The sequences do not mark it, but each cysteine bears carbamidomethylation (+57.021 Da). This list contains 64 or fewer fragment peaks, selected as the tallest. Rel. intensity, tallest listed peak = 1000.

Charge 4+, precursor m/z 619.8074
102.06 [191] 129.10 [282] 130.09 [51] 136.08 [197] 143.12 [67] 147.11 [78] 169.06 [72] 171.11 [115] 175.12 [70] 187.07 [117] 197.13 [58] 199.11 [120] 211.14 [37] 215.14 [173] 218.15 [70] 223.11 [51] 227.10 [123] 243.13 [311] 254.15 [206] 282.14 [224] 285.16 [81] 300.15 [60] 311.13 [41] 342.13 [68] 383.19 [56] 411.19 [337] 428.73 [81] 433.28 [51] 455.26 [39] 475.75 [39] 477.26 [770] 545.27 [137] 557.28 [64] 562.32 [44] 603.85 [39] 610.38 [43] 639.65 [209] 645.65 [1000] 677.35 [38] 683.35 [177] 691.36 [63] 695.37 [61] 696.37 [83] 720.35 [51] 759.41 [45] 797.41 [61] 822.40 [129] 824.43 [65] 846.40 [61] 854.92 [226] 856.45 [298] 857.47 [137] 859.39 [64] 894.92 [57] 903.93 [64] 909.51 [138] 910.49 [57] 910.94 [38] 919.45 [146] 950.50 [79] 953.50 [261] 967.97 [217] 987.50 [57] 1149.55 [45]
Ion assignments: y(1) = 147.11, y(2) = 218.15, y(4) = 433.28, y(5) = 562.32, y(6) = 691.36, y(7) = 822.40, y(8) = 950.50, y(8)++ = 475.75, y(10)++ = 603.85, y(13)++ = 797.41, y(14)++ = 854.92, y(15)++ = 919.45, y(16)++ = 967.97, y(16)+++ = 645.65, y(17)+++ = 683.35, b(2) = 187.07, b(3) = 300.15, y(1)-H2O = 129.10, y(1)-NH3 = 130.09, y(14)-NH3++ = 846.40, b(2)-H2O = 169.06, b(3)-H2O = 282.14, b(4)-H2O = 411.19, a(1) = 102.06, PE-CO internal = 199.11, LP internal = 211.14, LE-CO internal = 215.14, PE internal = 227.10, LE internal = 243.13, PED internal = 342.13
Likeliest peptide: EGLELPEDEEEKKKMEESKAK
Assignment confidence: 99%
Mods: none
Calculated mass: 2475.2051 Da
Matched intensity: 55%
Order not fixed by the main ion series: E1-G2, S18-K19
Further peaks fit a co-eluting peptide: VANPPLTPASDR, 2+, precursor 619.33. Ions: b(2) = 171.11, y(1) = 175.12, b(3) = 285.16, y(5) = 545.27, y(8) = 856.45, y(9) = 953.50

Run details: The material is from Homo sapiens. The sample: material: cell line; strain: PEO1. Digestion of the proteins employed trypsin. Fragmented using HCD.